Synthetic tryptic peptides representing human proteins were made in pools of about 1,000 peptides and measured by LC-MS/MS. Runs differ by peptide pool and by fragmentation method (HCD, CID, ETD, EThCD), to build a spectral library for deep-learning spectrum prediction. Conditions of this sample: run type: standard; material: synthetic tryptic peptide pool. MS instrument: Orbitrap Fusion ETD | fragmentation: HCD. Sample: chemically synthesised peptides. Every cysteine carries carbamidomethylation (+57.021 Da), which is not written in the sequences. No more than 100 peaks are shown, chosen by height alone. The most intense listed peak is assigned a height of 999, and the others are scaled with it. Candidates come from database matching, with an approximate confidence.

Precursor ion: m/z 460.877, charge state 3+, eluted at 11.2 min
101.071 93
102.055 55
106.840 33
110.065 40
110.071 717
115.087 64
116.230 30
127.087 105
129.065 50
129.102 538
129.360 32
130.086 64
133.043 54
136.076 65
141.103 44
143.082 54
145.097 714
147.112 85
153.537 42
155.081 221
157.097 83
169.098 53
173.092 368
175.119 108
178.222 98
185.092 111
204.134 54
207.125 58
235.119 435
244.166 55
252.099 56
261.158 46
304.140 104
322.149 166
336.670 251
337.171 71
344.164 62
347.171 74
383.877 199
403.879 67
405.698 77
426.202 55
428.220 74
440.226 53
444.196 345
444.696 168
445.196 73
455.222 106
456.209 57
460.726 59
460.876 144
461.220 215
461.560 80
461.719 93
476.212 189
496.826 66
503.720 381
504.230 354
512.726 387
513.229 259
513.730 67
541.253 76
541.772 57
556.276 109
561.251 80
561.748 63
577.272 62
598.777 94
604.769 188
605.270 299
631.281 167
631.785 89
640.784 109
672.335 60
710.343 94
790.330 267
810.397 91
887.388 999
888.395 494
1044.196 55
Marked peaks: 101.07 int. GA-CO, 102.06 Imm-E, 110.07 Imm-H, 129.07 int. GA, 145.10 a2, 155.08 b2-H2O, 157.10 int. SP-CO, 173.09 b2, 175.12 y1, 185.09 int. SP, 207.13 int. PH-CO, 235.12 int. PH, 304.14 int. SPH-H2O, 322.15 int. SPH, 344.16 b8-H2O^2, 347.17 y3, 444.20 y9^2, 444.70 y9^2+i, 445.20 y9^2+2i, 460.88 precursor^3, 476.21 y4, 503.72 y10-H2O^2, 504.23 y10-H2O^2+i, 512.73 y10^2, 513.23 y10^2+i, 513.73 y10^2+2i, 561.25 y11^2, 561.75 y11^2+i, 604.77 y12^2, 631.28 y13-H2O^2, 631.79 y13-H2O^2+i, 790.33 y8, 887.39 y9, 888.40 y9+i
Best candidate: TASPHPGGAEEGDR (99%)
Chemical formula: C55H85N19O23; Calculated monoisotopic mass: 1379.6066 Da; Share of listed intensity explained: 66%; Bonds covered: 8 of 13; Neutral mass: 1379.609 Da; Order taken from the database: T1-A2, G7-E10, G12-D13